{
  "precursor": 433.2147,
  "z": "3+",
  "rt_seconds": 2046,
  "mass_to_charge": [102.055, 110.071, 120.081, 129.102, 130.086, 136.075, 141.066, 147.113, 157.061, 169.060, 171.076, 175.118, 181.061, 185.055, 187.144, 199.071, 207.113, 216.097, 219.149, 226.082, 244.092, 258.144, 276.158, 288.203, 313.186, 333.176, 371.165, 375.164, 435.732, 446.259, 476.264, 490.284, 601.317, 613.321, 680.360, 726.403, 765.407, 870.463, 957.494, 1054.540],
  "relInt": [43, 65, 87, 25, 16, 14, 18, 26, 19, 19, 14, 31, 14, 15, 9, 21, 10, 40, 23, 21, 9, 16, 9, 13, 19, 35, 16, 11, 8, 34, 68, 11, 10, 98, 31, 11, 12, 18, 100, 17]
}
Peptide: NEPSGSLHGIMR
Probability: 0.99
Modified residues: none | Mass error: -1.7 ppm | Explained intensity: 51% | Cleavages seen: 7 of 11 | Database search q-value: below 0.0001
Identified fragments: y1 175.118; y4 476.264; y5 613.321; y6 726.403; y8 870.463; y8++ 435.732; y9 957.494; y10 1054.540; b2 244.092; b2-H2O 226.082; a2 216.097; int. GSL 258.144; imm(E) 102.055; imm(H) 110.071

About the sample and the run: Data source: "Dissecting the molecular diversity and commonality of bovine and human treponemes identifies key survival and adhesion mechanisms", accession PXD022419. Recorded for this sample: material: cell pellet. Cleavage enzyme: trypsin. Instrument = Q Exactive.